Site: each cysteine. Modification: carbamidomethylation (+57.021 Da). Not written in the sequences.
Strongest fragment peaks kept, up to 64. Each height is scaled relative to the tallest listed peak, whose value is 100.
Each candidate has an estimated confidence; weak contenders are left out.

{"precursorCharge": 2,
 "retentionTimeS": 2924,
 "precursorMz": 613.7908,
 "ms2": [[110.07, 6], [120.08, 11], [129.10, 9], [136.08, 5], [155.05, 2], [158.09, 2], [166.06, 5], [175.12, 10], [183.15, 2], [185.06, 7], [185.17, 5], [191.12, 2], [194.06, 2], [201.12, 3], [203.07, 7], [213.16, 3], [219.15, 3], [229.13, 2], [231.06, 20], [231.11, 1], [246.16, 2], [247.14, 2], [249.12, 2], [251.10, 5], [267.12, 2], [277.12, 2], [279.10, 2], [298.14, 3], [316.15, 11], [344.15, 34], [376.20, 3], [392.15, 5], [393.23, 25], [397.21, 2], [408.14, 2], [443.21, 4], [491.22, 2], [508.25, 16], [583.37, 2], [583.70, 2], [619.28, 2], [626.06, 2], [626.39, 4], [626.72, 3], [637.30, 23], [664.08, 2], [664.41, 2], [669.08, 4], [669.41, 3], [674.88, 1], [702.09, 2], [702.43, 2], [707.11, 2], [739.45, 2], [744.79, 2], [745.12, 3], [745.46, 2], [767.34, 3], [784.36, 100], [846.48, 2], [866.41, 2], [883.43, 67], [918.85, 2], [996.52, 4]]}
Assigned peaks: {"y1 +R": 175.12, "y2 +A": 246.16, "y3 +F": 393.23, "y4 +D": 508.25, "y5 +E": 637.30, "y6 +F": 784.36, "y7 +V": 883.43, "y8 +I": 996.52, "b2 +DD": 231.06, "b3 +I": 344.15, "b4 +V": 443.21, "y1-NH3": 158.09, "y2-NH3": 229.13, "y3-NH3": 376.20, "y4-NH3": 491.22, "y5-H2O": 619.28, "y6-NH3": 767.34, "y7-NH3": 866.41, "a2": 203.07, "a3": 316.15, "internal IV-CO": 185.17, "internal IV": 213.16, "internal VF-CO": 219.15, "internal VF": 247.14, "internal FE-CO": 249.12, "internal FE": 277.12, "internal FED": 392.15, "imm. F": 120.08}
Top candidate: DDIVFEDFAR
How sure: near certain, 99%
Error: +4.5 ppm
Share of listed intensity explained: 78%
Cleavages seen: 8 of 9
Precursor neutral mass: 1225.567 Da
Order not fixed by the main ion series: none

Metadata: The analysed material came from Homo sapiens. Fragmented using HCD.